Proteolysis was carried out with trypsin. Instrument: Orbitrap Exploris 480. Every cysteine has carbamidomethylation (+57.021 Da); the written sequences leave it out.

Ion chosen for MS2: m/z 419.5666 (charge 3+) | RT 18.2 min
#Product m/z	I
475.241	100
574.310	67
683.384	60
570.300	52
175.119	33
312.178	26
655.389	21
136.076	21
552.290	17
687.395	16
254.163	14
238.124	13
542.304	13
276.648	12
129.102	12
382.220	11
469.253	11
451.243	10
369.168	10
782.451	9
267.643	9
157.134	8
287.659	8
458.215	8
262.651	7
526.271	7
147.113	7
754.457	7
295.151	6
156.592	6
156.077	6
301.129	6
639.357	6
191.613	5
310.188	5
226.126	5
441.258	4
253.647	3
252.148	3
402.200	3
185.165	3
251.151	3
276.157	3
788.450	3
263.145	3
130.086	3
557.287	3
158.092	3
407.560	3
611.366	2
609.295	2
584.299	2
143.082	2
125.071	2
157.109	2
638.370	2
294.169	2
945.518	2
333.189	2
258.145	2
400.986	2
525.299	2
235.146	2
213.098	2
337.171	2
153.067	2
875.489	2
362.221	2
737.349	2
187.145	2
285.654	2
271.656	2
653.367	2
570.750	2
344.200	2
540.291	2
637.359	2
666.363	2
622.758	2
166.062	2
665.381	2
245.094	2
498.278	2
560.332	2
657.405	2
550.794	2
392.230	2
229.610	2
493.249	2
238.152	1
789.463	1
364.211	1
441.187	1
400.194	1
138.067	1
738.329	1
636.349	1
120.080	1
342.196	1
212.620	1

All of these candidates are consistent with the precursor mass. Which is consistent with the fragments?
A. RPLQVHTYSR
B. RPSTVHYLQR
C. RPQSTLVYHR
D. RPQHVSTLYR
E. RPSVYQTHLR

C, which is RPQSTLVYHR. Totals of matched b and y ions: 5 for A, 3 for B, 21 for C, 7 for D and 3 for E.

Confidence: firm
Peak identities: [(136.076, "imm Y"), (156.592, "y2^2"), (157.109, "y1-H2O"), (158.092, "y1-NH3"), (175.119, "y1"), (191.613, "b3^2"), (226.126, "b4-H2O^2"), (229.610, "y3-NH3^2"), (238.124, "y3^2"), (254.163, "b2"), (276.648, "b5-H2O^2"), (285.654, "b5^2"), (287.659, "y4^2"), (294.169, "y2-H2O"), (295.151, "y2-NH3"), (301.129, "YH internal"), (312.178, "y2"), (333.189, "b6-H2O^2"), (342.196, "b6^2"), (344.200, "y5^2"), (364.211, "b3-H2O"), (382.220, "b3"), (441.258, "a4"), (451.243, "b4-H2O"), (458.215, "y3-NH3"), (469.253, "b4"), (475.241, "y3"), (542.304, "a5"), (550.794, "y9^2"), (552.290, "b5-H2O"), (557.287, "y4-NH3"), (570.300, "b5"), (574.310, "y4"), (655.389, "a6"), (665.381, "b6-H2O"), (666.363, "b6-NH3"), (683.384, "b6"), (687.395, "y5"), (754.457, "a7"), (782.451, "b7"), (788.450, "y6"), (945.518, "b8")]